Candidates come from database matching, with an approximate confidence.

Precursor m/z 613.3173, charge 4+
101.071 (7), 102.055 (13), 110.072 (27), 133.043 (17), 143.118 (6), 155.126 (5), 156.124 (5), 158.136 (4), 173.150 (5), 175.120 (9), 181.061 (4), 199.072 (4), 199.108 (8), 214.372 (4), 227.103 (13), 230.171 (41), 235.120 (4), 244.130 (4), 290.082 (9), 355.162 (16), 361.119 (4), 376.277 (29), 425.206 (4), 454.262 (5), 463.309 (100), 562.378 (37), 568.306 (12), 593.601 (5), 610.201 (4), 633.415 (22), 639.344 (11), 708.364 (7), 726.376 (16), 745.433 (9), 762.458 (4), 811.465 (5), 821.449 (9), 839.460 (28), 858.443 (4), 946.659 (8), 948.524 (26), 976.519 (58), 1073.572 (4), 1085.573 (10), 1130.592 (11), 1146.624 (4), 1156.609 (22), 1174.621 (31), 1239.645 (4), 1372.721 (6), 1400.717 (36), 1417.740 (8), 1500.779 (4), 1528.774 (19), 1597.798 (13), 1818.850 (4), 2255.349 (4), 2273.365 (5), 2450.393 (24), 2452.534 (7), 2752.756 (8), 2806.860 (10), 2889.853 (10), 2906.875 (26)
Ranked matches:
* (tmt)-SHNASLHPTPEQC(cam)EAVSK(tmt) (confidence 0.99)
Calculated mass: 2449.2426 Da | Backbone bonds with an ion: 15 of 17 | Source protein: E3 ubiquitin-protein ligase RNF213 (RNF213, Q63HN8) | Location: 4385-4402 | Species: Homo sapiens | Residues the ladder does not order: S1-H2, P10-E11
Fragment matches:
101.071 7 imm. Q
102.055 13 imm. E
110.072 27 imm. H
133.043 17 imm. C(cam)
143.118 6 ?
155.126 5 ?
156.124 5 ?
158.136 4 ?
173.150 5 ?
175.120 9 ?
181.061 4 ?
199.072 4 ?
199.108 8 int PT
214.372 4 ?
227.103 13 int PE
230.171 41 cleaved tag
235.120 4 int HP
244.130 4 ?
290.082 9 int C(cam)E
355.162 16 int PEQ
361.119 4 int C(cam)EA
376.277 29 y1
425.206 4 int PTPE
454.262 5 b2
463.309 100 y2
562.378 37 y3
568.306 12 b3
593.601 5 ?
610.201 4 ?
633.415 22 y4
639.344 11 b4
708.364 7 b5-H2O
726.376 16 b5
745.433 9 y5-NH3
762.458 4 y5
811.465 5 a6
821.449 9 b6-H2O
839.460 28 b6
858.443 4 ?
946.659 8 ?
948.524 26 a7
976.519 58 b7
1073.572 4 b8
1085.573 10 ?
1130.592 11 ?
1146.624 4 a9
1156.609 22 b9-H2O
1174.621 31 b9
1239.645 4 ?
1372.721 6 a11
1400.717 36 b11
1417.740 8 ?
1500.779 4 a12
1528.774 19 b12
1597.798 13 ?
1818.850 4 ?
2255.349 4 ?
2273.365 5 ?
2450.393 24 ?
2452.534 7 ?
2752.756 8 ?
2806.860 10 ?
2889.853 10 ?
2906.875 26 ?

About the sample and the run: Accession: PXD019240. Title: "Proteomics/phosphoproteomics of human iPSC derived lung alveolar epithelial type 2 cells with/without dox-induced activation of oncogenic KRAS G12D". The sample comes from Homo sapiens. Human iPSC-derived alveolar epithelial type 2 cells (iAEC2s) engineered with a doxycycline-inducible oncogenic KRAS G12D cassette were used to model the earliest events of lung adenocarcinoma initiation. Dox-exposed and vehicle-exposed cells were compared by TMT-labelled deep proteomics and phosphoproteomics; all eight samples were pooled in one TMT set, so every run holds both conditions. The sample: strain: iPSC line with NKX2-1 GFP and SFTPC tdTomato reporters; material: iPSC-derived alveolar epithelial type 2 cells; genotype: doxycycline-inducible KRAS G12D in AAVS1; extract: whole proteome; tmt mix: doxycycline vs vehicle. The enzyme used for digestion was trypsin. MS/MS acquired on Q Exactive HF-X. The peak lists were processed by MaxQuant, which moves fragments of known charge to their 1+ m/z.